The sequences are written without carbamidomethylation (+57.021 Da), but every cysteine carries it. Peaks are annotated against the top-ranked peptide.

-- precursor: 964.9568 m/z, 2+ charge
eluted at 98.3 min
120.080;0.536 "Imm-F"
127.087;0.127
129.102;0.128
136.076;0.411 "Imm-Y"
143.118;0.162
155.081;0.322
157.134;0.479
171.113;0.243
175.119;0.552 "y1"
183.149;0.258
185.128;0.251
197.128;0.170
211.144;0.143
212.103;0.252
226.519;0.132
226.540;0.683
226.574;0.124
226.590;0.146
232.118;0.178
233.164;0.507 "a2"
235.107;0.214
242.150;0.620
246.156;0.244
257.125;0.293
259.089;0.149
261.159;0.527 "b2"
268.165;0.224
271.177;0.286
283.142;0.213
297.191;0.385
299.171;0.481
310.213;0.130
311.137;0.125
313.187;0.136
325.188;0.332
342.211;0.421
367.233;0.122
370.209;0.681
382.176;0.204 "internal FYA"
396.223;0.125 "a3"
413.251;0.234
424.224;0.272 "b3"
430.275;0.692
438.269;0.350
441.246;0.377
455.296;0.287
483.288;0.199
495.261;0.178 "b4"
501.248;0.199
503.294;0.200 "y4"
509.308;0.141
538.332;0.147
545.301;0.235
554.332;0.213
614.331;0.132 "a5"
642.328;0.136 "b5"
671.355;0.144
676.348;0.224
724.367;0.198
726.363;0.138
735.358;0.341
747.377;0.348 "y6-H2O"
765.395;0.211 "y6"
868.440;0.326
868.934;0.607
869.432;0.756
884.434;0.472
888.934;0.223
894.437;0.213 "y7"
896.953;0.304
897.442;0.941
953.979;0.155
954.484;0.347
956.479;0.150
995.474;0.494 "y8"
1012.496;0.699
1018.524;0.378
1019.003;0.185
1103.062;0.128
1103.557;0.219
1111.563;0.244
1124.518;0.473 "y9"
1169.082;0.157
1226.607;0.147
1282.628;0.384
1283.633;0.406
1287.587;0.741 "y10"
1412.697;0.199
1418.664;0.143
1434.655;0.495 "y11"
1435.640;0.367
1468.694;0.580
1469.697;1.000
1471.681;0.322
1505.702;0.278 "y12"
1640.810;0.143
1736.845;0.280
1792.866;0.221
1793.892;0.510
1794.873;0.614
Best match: LFYAFYETEFDQLSR, probability 0.99
Calculated mass: 1927.8992 Da
Intensity explained: 22%
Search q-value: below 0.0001
Source protein: Haloacid dehalogenase superfamily enzyme, subfamily IA (Ferpe_1447, H9UDC3)
Location: 90-104
Protein's organism: Fervidobacterium pennivorans
Precursor neutral mass: 1927.899 Da
Residues whose order the peaks leave open: L1-F2, F10-D11, Q12-S14
Probable second peptide in the scan: AIGAGLAMGIGAIGPGIGEGNVGAHAMDAIAR/3 at m/z 963.50, with b2 185.128, b3 242.150, y2 246.156, b4 313.187, b5 370.209, y4 430.275, y5 545.301, b7 554.332, y6 676.348, y10 1012.496, y11 1111.563, y13 1282.628, y15 1468.694

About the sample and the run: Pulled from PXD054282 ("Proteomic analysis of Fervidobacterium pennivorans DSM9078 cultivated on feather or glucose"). Sample from Fervidobacterium pennivorans DSM 9078. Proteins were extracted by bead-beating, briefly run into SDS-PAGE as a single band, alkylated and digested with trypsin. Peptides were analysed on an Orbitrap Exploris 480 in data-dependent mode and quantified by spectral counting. Digestion protease: trypsin. For these measurements the instrument was Orbitrap Exploris 480.